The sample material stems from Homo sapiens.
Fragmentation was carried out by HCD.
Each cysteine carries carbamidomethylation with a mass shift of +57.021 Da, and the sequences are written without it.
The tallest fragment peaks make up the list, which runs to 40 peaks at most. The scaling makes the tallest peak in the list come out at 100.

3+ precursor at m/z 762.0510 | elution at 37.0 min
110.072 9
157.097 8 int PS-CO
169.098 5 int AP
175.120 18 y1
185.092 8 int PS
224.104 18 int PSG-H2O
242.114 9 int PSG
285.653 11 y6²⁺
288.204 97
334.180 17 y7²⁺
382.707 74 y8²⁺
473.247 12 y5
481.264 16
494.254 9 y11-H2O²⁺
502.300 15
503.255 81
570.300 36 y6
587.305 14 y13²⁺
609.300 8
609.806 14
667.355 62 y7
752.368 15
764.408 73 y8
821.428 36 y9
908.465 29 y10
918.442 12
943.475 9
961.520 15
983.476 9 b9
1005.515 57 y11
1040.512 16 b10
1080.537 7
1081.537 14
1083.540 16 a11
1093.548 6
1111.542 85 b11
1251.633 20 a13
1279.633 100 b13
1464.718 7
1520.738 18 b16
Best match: [Gln->pyro-Glu]-QDLTTIRGDGAPAPSGPPPPGSGR
Confidence: strong
Formula: C97H154N30O34; Monoisotopic mass: 2283.1244 Da; Precursor error: +3.0 ppm; Bonds covered: 11 of 23; Organism: Homo sapiens